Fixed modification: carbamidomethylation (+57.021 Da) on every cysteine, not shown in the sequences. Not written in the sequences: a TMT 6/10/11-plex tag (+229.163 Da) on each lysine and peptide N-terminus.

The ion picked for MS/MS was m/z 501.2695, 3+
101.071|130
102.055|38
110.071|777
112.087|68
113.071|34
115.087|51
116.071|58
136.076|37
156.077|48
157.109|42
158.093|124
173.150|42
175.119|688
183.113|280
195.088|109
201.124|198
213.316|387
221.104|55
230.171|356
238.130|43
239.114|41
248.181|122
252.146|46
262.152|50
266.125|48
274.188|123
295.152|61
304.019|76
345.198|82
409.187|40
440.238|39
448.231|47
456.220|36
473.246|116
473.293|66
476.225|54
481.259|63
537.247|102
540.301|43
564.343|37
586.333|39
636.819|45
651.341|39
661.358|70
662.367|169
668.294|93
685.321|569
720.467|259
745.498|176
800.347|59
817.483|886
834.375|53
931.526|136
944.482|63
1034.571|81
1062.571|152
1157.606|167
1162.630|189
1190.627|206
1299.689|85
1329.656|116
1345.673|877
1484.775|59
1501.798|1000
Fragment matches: imm Q 101.071, imm H 110.071, imm R-NH3 112.087, y1-H2O 157.109, y1-NH3 158.093, y1 175.119, intact tag 230.171, y2-NH3 295.152, b1 345.198, y3 440.238, y5-NH3 668.294, y5 685.321, y6 800.347, b3 817.483, b4 931.526, a5 1034.571, b5 1062.571, y7 1157.606, a6 1162.630, b6 1190.627, precursor 1501.798
Proposed sequence: DKN[Deamidated]NMQHR, 99%
Theoretical neutral mass: 1500.7873 Da
Explained intensity: 57%
Organism: Homo sapiens
Order not fixed by the main ion series: none

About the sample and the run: This sample is of Homo sapiens origin. Conditions of this sample: material: esophageal biopsy; multiplexed: Barrett's esophagus, paired adjacent normal and non-Barrett's control biopsies. Digestion of the proteins employed trypsin. Acquisition was done on Q Exactive HF-X. Peaks come from MaxQuant's processed lists, in which most multiply charged fragments are given as 1+.